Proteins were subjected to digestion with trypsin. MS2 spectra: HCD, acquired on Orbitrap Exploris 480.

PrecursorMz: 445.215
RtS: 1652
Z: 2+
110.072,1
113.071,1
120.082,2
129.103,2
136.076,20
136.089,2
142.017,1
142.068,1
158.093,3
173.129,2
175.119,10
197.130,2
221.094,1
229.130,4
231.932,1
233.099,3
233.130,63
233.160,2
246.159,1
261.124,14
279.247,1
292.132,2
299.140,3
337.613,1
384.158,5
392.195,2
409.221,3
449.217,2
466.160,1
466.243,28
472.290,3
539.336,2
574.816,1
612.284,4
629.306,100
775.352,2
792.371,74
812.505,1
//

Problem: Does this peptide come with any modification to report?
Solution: The answer is no.

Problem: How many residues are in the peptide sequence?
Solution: 7 residues long.

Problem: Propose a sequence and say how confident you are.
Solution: PYYGYAR
ID confidence: 99%

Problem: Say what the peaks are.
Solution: 136.076 is imm. Y, 158.093 is y1-NH3, 175.119 is y1, 221.094 is int(YG), 229.130 is y2-NH3, 233.130 is a2, 246.159 is y2, 261.124 is b2, 292.132 is int(GYA), 384.158 is int(YYG), 392.195 is y3-NH3, 409.221 is y3, 449.217 is y4-NH3, 466.243 is y4, 612.284 is y5-NH3, 629.306 is y5, 792.371 is y6

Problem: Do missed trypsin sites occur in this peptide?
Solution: There are none.

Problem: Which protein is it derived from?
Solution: Ribose-phosphate pyrophosphokinase (prs, A0A6N7IUM0, Desulfofundulus thermobenzoicus), residues 94 to 100; number of other genes with the same peptide: 1.